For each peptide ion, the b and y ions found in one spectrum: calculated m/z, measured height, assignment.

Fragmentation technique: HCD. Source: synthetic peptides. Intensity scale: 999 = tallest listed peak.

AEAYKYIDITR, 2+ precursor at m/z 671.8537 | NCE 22
1142.62(130) "y9+"|1071.58(120) "y8+"|1067.54(30) "b9+"|954.46(340) "b8+"|908.52(370) "y7+"|839.43(100) "b7+"|780.43(819) "y6+"|726.35(130) "b6+"|
636.34(90) "y10++"|617.36(240) "y5+"|571.81(999) "y9++"|563.28(100) "b5+"|536.30(260) "y8++"|504.28(130) "y4+"|454.76(100) "y7++"|435.19(260) "b4+"|
389.25(470) "y3+"|276.17(30) "y2+"|272.12(320) "b3+"|201.09(170) "b2+"|175.12(80) "y1+"

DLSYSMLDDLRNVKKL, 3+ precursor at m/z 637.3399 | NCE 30
1213.73(31) "y10+"|1100.64(31) "y9+"|985.62(31) "y8+"|870.59(47) "y7+"|841.45(999) "y14++"|797.93(359) "y13++"|757.50(16) "y6+"|716.40(562) "y12++"|
672.89(140) "y11++"|607.37(109) "y10++"|550.82(47) "y9++"|493.31(31) "y8++"|435.80(78) "y7++"|388.29(62) "y3+"|316.15(156) "b3+"|260.20(281) "y2+"|
229.12(406) "b2+"|132.10(47) "y1+"

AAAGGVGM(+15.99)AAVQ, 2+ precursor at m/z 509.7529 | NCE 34
773.36(80) "b10+"|702.32(160) "b9+"|691.34(20) "y7+"|631.29(170) "b8+"|484.25(40) "b7+"|427.23(60) "b6+"|388.22(10) "y4+"|328.16(50) "b5+"|
271.14(30) "b4+"|246.14(250) "y2+"|214.12(110) "b3+"|147.08(999) "y1+"|143.08(170) "b2+"

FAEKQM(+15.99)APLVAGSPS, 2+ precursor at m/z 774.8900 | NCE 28
1346.68(100) "b13+"|1259.65(20) "b12+"|1202.62(40) "b11+"|1131.59(70) "b10+"|1032.52(40) "b9+"|822.38(70) "b7+"|751.34(20) "b6+"|727.40(30) "y8+"|
673.84(20) "b13++"|630.33(20) "b12++"|604.31(20) "b5+"|601.82(30) "b11++"|566.30(60) "b10++"|517.26(40) "y6+"|516.76(60) "b9++"|460.22(40) "b8++"|
418.19(70) "y5+"|411.69(10) "b7++"|348.16(20) "b3+"|347.16(20) "y4+"|290.13(90) "y3+"|219.11(30) "b2+"|203.10(999) "y2+"

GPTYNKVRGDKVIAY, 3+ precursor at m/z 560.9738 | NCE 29
1088.55(10) "b10+"|763.92(589) "y13++"|760.40(20) "b7+"|750.42(320) "b14++"|714.90(509) "b13++"|713.40(350) "y12++"|658.36(430) "b12++"|631.86(200) "y11++"|
608.83(200) "b11++"|593.37(20) "y5+"|574.84(60) "y10++"|544.78(80) "b10++"|533.24(20) "b5+"|510.80(60) "y9++"|461.26(30) "y8++"|458.75(40) "b8++"|
419.19(20) "b4+"|366.20(60) "y3+"|256.13(240) "b3+"|253.12(879) "y2+"|182.08(999) "y1+"|155.08(390) "b2+"

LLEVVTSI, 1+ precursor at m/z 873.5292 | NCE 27
742.43(60) "b7+"|655.40(180) "b6+"|647.36(20) "y6+"|554.35(370) "b5+"|518.32(50) "y5+"|455.29(999) "b4+"|419.25(70) "y4+"|356.22(829) "b3+"|
320.18(90) "y3+"|227.18(300) "b2+"|219.13(80) "y2+"

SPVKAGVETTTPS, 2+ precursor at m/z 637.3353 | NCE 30
1071.57(190) "b11+"|970.52(40) "b10+"|869.47(50) "b9+"|768.43(40) "b8+"|639.38(40) "b7+"|540.31(10) "b6+"|485.76(10) "b10++"|483.29(20) "b5+"|
435.24(20) "b9++"|412.26(20) "b4+"|384.72(10) "b8++"|304.15(80) "y3+"|284.16(30) "b3+"|203.10(999) "y2+"|185.09(60) "b2+"

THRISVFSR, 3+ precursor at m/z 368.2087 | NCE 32
708.40(180) "y6+"|694.40(30) "b6+"|595.32(370) "y5+"|508.29(250) "y4+"|501.29(699) "y8++"|432.76(539) "y7++"|409.22(999) "y3+"|395.21(160) "b3+"|
347.70(20) "b6++"|298.17(130) "b5++"|262.15(400) "y2+"|254.65(50) "y4++"|239.11(130) "b2+"|205.11(50) "y3++"|198.11(150) "b3++"|175.12(410) "y1+"

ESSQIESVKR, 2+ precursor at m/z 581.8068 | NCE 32
1033.56(30) "y9+"|946.53(220) "y8+"|859.50(200) "y7+"|731.44(819) "y6+"|618.36(999) "y5+"|545.26(30) "b5+"|517.29(150) "y9++"|489.31(430) "y4+"|
473.77(150) "y8++"|432.17(80) "b4+"|402.28(90) "y3+"|366.22(40) "y6++"|303.21(80) "y2+"|217.08(90) "b2+"|175.12(270) "y1+"

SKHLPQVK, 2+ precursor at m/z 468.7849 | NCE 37
721.44(120) "y6+"|691.39(30) "b6+"|584.38(220) "y5+"|471.29(999) "y4+"|466.28(110) "b4+"|425.27(10) "y7++"|374.24(50) "y3+"|361.22(270) "y6++"|
353.19(70) "b3+"|246.18(180) "y2+"|216.13(150) "b2+"|147.11(260) "y1+"

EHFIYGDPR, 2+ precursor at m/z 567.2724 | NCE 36
867.44(130) "y7+"|720.37(80) "y6+"|607.28(60) "y5+"|527.26(30) "b4+"|444.22(20) "y4+"|414.18(250) "b3+"|272.17(999) "y2+"|267.11(290) "b2+"|
175.12(140) "y1+"

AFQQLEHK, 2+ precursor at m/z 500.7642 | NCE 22
929.48(20) "y7+"|854.42(220) "b7+"|782.42(999) "y6+"|717.36(120) "b6+"|654.36(669) "y5+"|588.31(140) "b5+"|526.30(350) "y4+"|475.23(150) "b4+"|
465.25(779) "y7++"|427.71(10) "b7++"|413.21(260) "y3+"|391.71(989) "y6++"|347.17(280) "b3+"|284.17(380) "y2+"|219.11(749) "b2+"|147.11(280) "y1+"

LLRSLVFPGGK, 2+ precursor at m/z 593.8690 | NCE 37
1040.63(90) "b10+"|983.60(140) "b9+"|960.56(20) "y9+"|829.53(829) "b7+"|804.46(30) "y8+"|682.46(649) "b6+"|604.35(20) "y6+"|583.39(180) "b5+"|
537.33(20) "y10++"|505.28(140) "y5+"|480.78(10) "y9++"|470.31(40) "b4+"|383.28(90) "b3+"|359.22(110) "y7++"|358.21(999) "y4+"|292.20(10) "b5++"|
261.16(330) "y3+"|227.18(20) "b2+"|204.13(380) "y2+"|147.11(190) "y1+"